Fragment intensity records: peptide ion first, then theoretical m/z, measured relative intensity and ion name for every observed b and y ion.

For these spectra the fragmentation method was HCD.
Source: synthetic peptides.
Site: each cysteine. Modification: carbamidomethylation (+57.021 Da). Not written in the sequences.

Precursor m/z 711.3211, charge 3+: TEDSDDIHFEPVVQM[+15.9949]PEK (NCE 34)
peak(147.113, 10000) [y1+]
peak(231.098, 9038) [b2+]
peak(276.155, 4001) [y2+]
peak(373.208, 7949) [y3+]
peak(472.250, 3103) [y8++]
peak(943.492, 4741) [y8+]
peak(951.433, 2937) [y16++]
peak(1219.603, 3020) [y10+]

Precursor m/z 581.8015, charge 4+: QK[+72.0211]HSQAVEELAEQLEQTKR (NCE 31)
peak(175.119, 10000) [y1+]
peak(185.096, 3582) [b4+++]
peak(221.126, 1230) [y5+++]
peak(303.214, 1415) [y2+]
peak(329.182, 2954) [b2+]
peak(341.169, 3308) [b5++]
peak(376.688, 4739) [b6++]
peak(387.727, 1113) [y6++]
peak(404.262, 1204) [y3+]
peak(405.895, 1429) [y10+++]
peak(426.222, 3127) [b7++]
peak(466.241, 1138) [b3+]
peak(490.743, 1120) [b8++]
peak(516.278, 2563) [y8++]
peak(548.625, 443) [y14+++]
peak(551.796, 8716) [y9++]
peak(553.273, 2170) [b4+]
peak(555.265, 4507) [b9++]
peak(598.295, 898) [b15+++]
peak(608.338, 4275) [y10++]
peak(611.807, 950) [b10++]
peak(647.325, 1015) [b11++]
peak(661.363, 6606) [y5+]
peak(672.859, 5259) [y11++]
peak(681.331, 2620) [b5+]
peak(737.381, 8652) [y12++]
peak(752.369, 3457) [b6+]
peak(774.447, 1722) [y6+]
peak(822.434, 1583) [y14++]
peak(902.505, 3367) [y7+]
peak(980.480, 3088) [b8+]
peak(1011.492, 132) [b17++]
peak(1031.548, 5874) [y8+]
peak(1102.585, 1459) [y9+]
peak(1215.669, 673) [y10+]

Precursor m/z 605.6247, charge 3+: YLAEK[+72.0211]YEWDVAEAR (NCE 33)
peak(175.119, 5898) [y1+]
peak(246.156, 5630) [y2+]
peak(273.156, 227) [y5++]
peak(277.155, 3035) [b2+]
peak(348.192, 1418) [b3+]
peak(375.199, 2537) [y3+]
peak(423.709, 140) [y7++]
peak(446.236, 10000) [y4+]
peak(477.234, 1212) [b4+]
peak(545.304, 8438) [y5+]
peak(660.331, 9414) [y6+]
peak(677.350, 2435) [b5+]
peak(840.414, 1196) [b6+]
peak(846.410, 5386) [y7+]
peak(969.456, 966) [b7+]
peak(975.453, 1322) [y8+]
peak(1138.516, 886) [y9+]
peak(1270.563, 303) [b9+]
peak(1338.632, 289) [y10+]

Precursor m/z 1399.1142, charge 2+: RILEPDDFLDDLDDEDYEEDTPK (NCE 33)
peak(147.113, 2603) [y1+]
peak(244.166, 10000) [y2+]
peak(345.213, 3899) [y3+]
peak(383.277, 1103) [b3+]
peak(460.240, 1554) [y4+]
peak(512.319, 4912) [b4+]
peak(589.283, 1301) [y5+]
peak(718.325, 611) [y6+]
peak(724.399, 3550) [b6+]
peak(839.426, 6230) [b7+]
peak(881.389, 1936) [y7+]
peak(986.494, 1027) [b8+]
peak(996.416, 824) [y8+]
peak(1099.578, 1207) [b9+]
peak(1125.458, 807) [y9+]
peak(1214.605, 2654) [b10+]
peak(1240.485, 482) [y10+]
peak(1329.632, 2808) [b11+]
peak(1468.596, 434) [y12+]
peak(1557.743, 867) [b13+]

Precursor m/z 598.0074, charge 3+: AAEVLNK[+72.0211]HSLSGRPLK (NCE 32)
peak(143.081, 9326) [b2+]
peak(147.113, 1210) [y1+]
peak(257.179, 84) [y4++]
peak(272.124, 4626) [b3+]
peak(357.250, 928) [y3+]
peak(371.193, 1522) [b4+]
peak(429.264, 299) [y8++]
peak(468.251, 226) [b8++]
peak(484.277, 531) [b5+]
peak(497.793, 1995) [y9++]
peak(568.309, 195) [b10++]
peak(570.372, 328) [y5+]
peak(597.851, 1088) [y10++]
peak(654.873, 3059) [y11++]
peak(657.404, 2428) [y6+]
peak(711.415, 10000) [y12++]
peak(718.386, 368) [b13++]
peak(760.949, 5776) [y13++]
peak(770.488, 995) [y7+]
peak(825.470, 3970) [y14++]
peak(857.520, 2593) [y8+]
peak(860.989, 1100) [y15++]
peak(994.579, 1927) [y9+]
peak(1308.738, 335) [y11+]

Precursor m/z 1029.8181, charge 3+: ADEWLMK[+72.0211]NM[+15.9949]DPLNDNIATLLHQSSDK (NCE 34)
peak(147.113, 2769) [y1+]
peak(187.071, 5410) [b2+]
peak(262.140, 731) [y2+]
peak(316.114, 7368) [b3+]
peak(349.172, 1508) [y3+]
peak(436.204, 3271) [y4+]
peak(464.248, 516) [y8++]
peak(502.193, 5601) [b4+]
peak(550.291, 578) [y10++]
peak(564.262, 4170) [y5+]
peak(615.277, 4343) [b5+]
peak(701.321, 9614) [y6+]
peak(721.368, 699) [y13++]
peak(746.318, 1405) [b6+]
peak(778.389, 555) [y14++]
peak(814.405, 6255) [y7+]
peak(834.931, 555) [y15++]
peak(883.458, 3140) [y16++]
peak(927.489, 3645) [y8+]
peak(940.971, 623) [y17++]
peak(946.434, 2896) [b7+]
peak(1014.489, 911) [y18++]
peak(1028.537, 5610) [y9+]
peak(1071.510, 528) [y19++]
peak(1099.574, 10000) [y10+]
peak(1171.568, 981) [y20++]
peak(1212.658, 2228) [y11+]
peak(1237.089, 1016) [y21++]
peak(1293.630, 533) [y22++]
peak(1326.701, 1880) [y12+]
peak(1441.728, 2839) [y13+]
peak(1555.771, 2046) [y14+]
peak(1668.855, 710) [y15+]
peak(1765.908, 2583) [y16+]